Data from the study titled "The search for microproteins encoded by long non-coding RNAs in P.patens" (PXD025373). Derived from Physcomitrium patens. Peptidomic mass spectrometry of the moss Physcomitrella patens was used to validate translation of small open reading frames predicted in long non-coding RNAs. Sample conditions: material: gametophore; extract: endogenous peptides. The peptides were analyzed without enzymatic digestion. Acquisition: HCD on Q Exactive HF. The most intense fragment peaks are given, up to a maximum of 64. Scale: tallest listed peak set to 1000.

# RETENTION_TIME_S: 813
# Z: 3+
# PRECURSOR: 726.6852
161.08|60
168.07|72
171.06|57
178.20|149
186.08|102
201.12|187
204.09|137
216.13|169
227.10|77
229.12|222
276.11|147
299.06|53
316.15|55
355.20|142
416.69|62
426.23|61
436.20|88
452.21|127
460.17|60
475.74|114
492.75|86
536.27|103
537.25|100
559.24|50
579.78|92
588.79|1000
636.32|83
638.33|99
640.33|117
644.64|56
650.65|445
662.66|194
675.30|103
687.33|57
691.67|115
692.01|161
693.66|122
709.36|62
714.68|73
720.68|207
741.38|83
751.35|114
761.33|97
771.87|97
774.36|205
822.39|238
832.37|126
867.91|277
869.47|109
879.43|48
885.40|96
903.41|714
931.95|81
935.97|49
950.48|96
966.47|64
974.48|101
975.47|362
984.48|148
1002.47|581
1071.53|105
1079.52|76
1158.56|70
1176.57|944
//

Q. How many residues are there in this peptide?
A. It has 21 residues.

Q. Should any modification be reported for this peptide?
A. Modifications to report: none.

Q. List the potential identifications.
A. VESKSDDAAVPEKADVTKDSS
Assignment confidence: 99%

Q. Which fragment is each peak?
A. 436.20 y4+; 537.25 y5+; 636.32 y6+; 751.35 y7+; 822.39 y8+; 950.48 y9+; 475.74 y9++; 1079.52 y10+; 1176.57 y11+; 588.79 y11++; 638.33 y12++; 709.36 y14++; 867.91 y17++; 931.95 y18++; 975.47 y19++; 650.65 y19+++; 693.66 y20+++; 229.12 b2+; 316.15 b3+; 761.33 b7+; 832.37 b8+; 416.69 b8++; 903.41 b9+; 452.21 b9++; 1002.47 b10+; 771.87 b15++; 935.97 b18++; 1158.56 y11-H2O+; 579.78 y11-H2O++; 966.47 y19-H2O++; 426.23 b4-H2O+; 885.40 b9-H2O+; 201.12 a2+; 974.48 a10+; 720.68 prec-H2O+++; 216.13 int. SK; 227.10 int. PE; 355.20 int. PEK; 640.33 int. PEKADV